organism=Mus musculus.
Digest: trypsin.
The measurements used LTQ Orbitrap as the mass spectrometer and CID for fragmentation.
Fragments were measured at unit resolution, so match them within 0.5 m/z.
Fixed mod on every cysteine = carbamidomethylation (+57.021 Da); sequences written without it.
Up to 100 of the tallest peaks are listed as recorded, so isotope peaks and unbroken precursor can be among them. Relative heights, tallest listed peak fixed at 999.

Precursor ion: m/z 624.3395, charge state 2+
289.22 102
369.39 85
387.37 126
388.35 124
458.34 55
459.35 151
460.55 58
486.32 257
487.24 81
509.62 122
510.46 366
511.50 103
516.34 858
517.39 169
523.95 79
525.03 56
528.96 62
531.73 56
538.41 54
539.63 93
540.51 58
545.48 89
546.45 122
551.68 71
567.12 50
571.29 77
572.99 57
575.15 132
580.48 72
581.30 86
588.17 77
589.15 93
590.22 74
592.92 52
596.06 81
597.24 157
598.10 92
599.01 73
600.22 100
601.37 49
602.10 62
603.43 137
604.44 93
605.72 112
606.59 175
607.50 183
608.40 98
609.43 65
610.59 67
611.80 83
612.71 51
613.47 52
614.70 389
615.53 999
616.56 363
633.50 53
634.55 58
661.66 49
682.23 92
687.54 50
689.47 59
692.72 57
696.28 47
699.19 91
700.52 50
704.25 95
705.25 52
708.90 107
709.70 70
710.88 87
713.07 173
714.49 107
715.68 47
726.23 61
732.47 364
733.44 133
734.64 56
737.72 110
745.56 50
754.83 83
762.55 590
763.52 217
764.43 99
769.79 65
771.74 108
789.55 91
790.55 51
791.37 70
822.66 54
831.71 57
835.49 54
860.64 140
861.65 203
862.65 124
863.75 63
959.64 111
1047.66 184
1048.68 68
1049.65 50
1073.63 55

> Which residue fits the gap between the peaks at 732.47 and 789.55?
It works out to 57.08, which fits glycine (G) (residue mass 57.02).

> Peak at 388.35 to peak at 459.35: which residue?
A residue mass of 71.04, that of alanine (A), matches the observed gap of 71.00.

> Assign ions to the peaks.
289.22 [y2]; 388.35 [y3]; 459.35 [y4]; 516.34 [y5]; 762.55 [y7]; 861.65 [y8]; 1047.66 [y10]; 575.15 [y11++]; 387.37 [b4]; 486.32 [b5]; 633.50 [b6]; 732.47 [b7]; 789.55 [b8]; 860.64 [b9]; 959.64 [b10]; 1073.63 [b11]; 745.56 [y7-NH3]; 369.39 [b4-H2O]; 714.49 [b7-H2O]; 458.34 [a5]; 487.24 [b5 M+1]; 517.39 [y5 M+1]; 715.68 [b7-H2O M+1]; 733.44 [b7 M+1]; 763.52 [y7 M+1]; 790.55 [b8 M+1]; 862.65 [y8 M+1]; 1048.68 [y10 M+1]

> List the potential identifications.
VTGEVFVGAVNR
P(correct): 0.99